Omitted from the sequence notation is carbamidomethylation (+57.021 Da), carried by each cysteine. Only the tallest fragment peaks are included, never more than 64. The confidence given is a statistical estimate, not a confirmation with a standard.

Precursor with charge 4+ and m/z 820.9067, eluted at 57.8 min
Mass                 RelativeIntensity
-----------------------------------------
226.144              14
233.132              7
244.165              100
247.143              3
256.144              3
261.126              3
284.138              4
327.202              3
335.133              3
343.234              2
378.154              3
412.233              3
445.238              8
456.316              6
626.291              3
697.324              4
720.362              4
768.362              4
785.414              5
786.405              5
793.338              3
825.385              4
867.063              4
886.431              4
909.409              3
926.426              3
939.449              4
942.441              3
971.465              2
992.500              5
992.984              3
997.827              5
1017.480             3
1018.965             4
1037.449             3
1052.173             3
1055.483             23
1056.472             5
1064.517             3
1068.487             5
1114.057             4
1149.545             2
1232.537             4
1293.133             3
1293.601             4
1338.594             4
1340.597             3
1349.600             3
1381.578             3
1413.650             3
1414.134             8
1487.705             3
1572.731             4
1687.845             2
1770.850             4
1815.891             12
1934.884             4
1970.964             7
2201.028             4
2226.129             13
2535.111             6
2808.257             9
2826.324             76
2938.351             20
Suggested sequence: KYGNYAAGTEPWKQYGRPNDWNIDLVPK
Posterior probability: 0.90
Precursor mass error: -3.8 ppm | Matched intensity: 46% | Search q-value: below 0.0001 | Organism: Sordaria macrospora | Observed mass: 3279.598 Da | Order not fixed by the main ion series: K1-Y5, P11-W12, K13-R17, P18-D24, P27-K28
Marked peaks: 244.17 y2, 256.14 internal PW-CO, 284.14 internal PW, 335.13 internal YGN, 343.23 y3, 412.23 internal PWK, 456.32 y4, 626.29 b5, 697.32 b6, 768.36 b7, 825.39 b8, 909.41 b9-NH3, 926.43 b9, 942.44 b24+++, 1037.45 b10-H2O, 1055.48 b10, 1338.59 b12, 1970.96 b17, 2226.13 y18, 2808.26 b24-NH3, 2938.35 b25

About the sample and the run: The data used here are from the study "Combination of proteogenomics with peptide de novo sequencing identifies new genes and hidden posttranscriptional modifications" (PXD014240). The sample comes from Sordaria macrospora. The protease here was trypsin.